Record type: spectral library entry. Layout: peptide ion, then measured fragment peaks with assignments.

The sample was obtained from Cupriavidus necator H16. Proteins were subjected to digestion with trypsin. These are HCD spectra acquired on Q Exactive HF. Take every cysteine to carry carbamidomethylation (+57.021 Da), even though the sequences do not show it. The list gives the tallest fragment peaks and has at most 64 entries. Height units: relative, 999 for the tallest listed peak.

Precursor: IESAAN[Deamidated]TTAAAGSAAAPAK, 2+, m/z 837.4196
167.941 88
201.250 67
210.276 601
210.288 291
215.139 419 a2
234.446 67
243.135 646 b2
270.109 161 int ESA-H2O
288.120 80 int ESA
312.155 328 b3-H2O
315.203 722 y3
318.131 70 int N[Deamidated]TT
326.614 68
330.167 134 b3
341.146 162
359.156 386 int ESAA
383.192 172 b4-H2O
386.241 287 y4
427.217 100
460.203 86
472.244 74 b5
481.859 68
528.314 147 y6
571.285 73
575.351 75
638.523 83
672.368 337 y8
743.404 592 y9
814.442 376 y10
885.479 425 y11
986.527 868 y12
1087.577 290 y13
1202.600 999 y14
1204.593 97
1273.635 708 y15
1344.676 99 y16
1431.705 381 y17
Assignment confidence: firm